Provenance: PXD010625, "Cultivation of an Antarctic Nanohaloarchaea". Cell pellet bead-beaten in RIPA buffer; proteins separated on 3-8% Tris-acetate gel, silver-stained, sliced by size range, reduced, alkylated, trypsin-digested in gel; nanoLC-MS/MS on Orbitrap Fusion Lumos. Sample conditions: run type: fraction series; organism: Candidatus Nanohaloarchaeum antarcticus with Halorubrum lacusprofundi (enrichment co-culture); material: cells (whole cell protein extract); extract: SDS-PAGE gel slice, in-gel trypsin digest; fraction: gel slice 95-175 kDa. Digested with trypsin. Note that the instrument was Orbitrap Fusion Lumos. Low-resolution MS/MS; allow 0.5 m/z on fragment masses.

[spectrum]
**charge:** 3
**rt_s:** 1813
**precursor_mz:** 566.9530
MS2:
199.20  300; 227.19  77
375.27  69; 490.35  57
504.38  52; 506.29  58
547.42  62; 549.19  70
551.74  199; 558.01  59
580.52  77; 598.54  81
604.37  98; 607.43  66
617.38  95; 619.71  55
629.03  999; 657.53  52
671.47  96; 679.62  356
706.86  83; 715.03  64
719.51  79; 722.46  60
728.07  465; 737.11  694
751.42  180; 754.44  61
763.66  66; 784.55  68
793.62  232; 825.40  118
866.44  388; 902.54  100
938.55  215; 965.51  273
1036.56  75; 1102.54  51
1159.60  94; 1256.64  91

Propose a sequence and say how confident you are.
LIDTPGHVDFGGDVTR - 99%

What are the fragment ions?
a2+ 199.20; b2+ 227.19; y3+ 375.27; y4+ 490.35; y5+ 547.42; y10++ 551.74; y11++ 580.52; y6+ 604.37; y12++ 629.03; y13++ 679.62; y14-H2O++ 728.07; y14++ 737.11; y7+ 751.42; y15-H2O++ 784.55; y15++ 793.62; y8+ 866.44; y9+ 965.51; y10+ 1102.54; y11+ 1159.60; y12+ 1256.64